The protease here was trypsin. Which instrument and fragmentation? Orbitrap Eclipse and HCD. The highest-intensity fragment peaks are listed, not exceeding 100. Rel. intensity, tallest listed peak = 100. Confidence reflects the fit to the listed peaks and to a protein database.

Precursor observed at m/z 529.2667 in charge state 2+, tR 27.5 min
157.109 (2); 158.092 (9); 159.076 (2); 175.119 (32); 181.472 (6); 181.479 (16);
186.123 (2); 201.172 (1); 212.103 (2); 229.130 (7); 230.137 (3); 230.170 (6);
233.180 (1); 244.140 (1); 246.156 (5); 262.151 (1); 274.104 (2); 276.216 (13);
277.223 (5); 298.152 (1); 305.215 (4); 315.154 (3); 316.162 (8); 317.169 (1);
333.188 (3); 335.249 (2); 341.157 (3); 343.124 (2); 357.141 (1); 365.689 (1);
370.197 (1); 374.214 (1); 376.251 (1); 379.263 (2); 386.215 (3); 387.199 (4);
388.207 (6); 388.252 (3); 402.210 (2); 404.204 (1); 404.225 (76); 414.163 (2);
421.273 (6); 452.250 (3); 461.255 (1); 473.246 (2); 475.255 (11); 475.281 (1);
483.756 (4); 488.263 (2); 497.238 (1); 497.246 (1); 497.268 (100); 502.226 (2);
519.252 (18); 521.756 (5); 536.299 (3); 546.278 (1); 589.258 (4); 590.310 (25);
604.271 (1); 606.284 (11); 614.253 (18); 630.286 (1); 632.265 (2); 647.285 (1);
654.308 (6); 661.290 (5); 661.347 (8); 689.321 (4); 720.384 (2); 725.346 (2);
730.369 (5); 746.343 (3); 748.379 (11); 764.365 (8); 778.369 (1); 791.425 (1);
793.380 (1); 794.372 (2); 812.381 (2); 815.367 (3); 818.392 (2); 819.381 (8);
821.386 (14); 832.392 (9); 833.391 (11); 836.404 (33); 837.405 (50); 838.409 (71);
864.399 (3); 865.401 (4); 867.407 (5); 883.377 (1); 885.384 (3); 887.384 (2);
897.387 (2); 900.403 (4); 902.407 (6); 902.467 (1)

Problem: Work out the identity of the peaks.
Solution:
157.109: y1-18
158.092: y1-17
175.119: y1
229.130: y2-17
246.156: y2
274.104: SDA internal
305.215: cleaved tag
316.162: y3-17
333.188: y3
386.215: y4-18
387.199: y4-17
404.225: y4
452.250: b1
475.281: b2-64
497.268: prec-64(2+)
502.226: y5-17
519.252: y5
589.258: y6-17
590.310: b3-64
606.284: y6
654.308: b3
661.347: b4-64
725.346: b4
748.379: b5-64
794.372: b5-18
812.381: b5
865.401: b6-18

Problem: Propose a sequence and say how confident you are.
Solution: (tmtpro)-M(ox)SDASAR [99%]

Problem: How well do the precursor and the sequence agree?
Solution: That is an error of -0.6 ppm, since the calculated m/z is 529.2670.

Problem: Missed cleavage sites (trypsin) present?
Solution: Missed sites: 0.

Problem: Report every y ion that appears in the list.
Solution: y1, y2, y3, y4, y5 and y6.

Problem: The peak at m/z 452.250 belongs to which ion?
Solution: The ion at m/z 452.250 is b1, corresponding to the first residue (M), charge 1+.